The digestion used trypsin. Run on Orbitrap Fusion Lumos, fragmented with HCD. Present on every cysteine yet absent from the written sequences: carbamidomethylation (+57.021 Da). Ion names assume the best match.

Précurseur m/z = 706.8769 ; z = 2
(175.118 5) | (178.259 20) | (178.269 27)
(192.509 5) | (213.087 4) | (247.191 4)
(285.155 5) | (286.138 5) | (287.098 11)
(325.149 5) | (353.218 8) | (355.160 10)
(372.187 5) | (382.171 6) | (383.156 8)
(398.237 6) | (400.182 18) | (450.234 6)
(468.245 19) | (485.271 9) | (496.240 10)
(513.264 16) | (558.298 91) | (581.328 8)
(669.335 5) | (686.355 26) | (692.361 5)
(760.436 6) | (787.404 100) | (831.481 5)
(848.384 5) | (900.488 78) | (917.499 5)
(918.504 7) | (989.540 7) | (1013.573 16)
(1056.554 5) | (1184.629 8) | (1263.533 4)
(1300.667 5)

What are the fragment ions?
mz,ion
175.118,y1
558.298,y5
686.355,y6
787.404,y7
900.488,y8
1013.573,y9
1184.629,y11
286.138,b3
400.182,b4
513.264,b5
669.335,y6-NH3
382.171,b4-H2O
383.156,b4-NH3
496.240,b5-NH3
372.187,a4
485.271,a5
285.155,int GNL
287.098,int DGN
398.237,int GNLL

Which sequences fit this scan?
  LDGNLLTQPGQTR (prob. 0.99)

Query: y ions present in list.
y1, y5, y6, y7, y8, y9 and y11.

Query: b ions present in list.
b3, b4 and b5.

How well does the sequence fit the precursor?
The calculated m/z equals 706.8782; accordingly, the error equals -1.9 ppm.